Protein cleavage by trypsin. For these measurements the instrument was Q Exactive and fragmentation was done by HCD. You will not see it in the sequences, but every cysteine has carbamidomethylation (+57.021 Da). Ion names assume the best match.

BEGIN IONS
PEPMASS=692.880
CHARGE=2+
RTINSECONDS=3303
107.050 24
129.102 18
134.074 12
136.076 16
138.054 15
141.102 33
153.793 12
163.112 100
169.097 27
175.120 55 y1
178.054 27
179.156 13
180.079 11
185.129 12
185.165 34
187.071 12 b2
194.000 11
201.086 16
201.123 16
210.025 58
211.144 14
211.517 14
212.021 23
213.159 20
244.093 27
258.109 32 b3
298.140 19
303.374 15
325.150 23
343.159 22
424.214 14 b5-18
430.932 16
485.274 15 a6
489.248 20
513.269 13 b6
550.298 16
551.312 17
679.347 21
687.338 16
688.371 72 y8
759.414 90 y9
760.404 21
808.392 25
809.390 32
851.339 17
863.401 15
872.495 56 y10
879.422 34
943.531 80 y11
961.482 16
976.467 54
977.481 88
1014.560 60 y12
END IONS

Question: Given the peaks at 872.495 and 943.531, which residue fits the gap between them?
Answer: Observed 71.036, residue mass 71.037, matched to alanine (A).

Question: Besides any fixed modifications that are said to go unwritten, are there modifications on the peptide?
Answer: No, none.

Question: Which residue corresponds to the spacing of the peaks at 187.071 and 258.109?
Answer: The interval measures 71.038 and matches alanine (A), residue mass 71.037.

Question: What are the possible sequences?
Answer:
1. EGALAALAGLTGGGAR, probability 99%

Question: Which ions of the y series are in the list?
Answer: y1, y8, y9, y10, y11 and y12.

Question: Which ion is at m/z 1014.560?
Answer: The m/z 1014.560 peak is y12, meaning the last 12 residues (AALAGLTGGGAR), charge 1+.